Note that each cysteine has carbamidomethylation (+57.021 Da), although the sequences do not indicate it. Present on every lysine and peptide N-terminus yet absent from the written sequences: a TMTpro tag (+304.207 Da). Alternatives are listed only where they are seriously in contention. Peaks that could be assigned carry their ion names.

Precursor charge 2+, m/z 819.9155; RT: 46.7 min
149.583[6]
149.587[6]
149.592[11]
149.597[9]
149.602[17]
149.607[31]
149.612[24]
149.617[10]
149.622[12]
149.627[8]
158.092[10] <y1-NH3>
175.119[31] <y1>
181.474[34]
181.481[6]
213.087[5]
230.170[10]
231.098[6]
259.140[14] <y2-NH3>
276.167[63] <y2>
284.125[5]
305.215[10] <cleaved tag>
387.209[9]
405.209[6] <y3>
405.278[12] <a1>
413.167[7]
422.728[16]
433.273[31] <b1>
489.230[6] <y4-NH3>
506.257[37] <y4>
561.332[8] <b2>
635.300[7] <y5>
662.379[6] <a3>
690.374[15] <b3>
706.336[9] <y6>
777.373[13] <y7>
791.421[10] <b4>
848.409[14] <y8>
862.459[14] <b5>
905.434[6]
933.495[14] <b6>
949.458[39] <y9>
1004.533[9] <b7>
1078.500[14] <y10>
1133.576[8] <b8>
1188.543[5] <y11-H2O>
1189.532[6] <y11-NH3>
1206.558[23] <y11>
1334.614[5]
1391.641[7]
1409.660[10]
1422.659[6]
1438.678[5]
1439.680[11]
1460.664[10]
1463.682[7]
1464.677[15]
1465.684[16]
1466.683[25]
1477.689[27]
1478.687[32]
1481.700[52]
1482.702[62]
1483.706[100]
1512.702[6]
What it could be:
- QQETAAAETETR	0.99
Modified residues: only the fixed ones
Chemical formula: C60[13C]7H112N18[15N]2O27
Precursor mass error: -1.0 ppm
Cleavages seen: 11 of 11
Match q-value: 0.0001
Precursor neutral mass: 1637.816 Da

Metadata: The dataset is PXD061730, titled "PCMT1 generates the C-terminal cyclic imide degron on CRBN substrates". Species listed for the study: Homo sapiens and Mus musculus. Sample conditions: run type: fraction series; material: hippocampus; tmt channels: wild type and Crbn knockout mice (4 each); fraction: 14. The proteins were cleaved with trypsin. Tandem mass spectra were obtained on Orbitrap Eclipse by means of HCD fragmentation.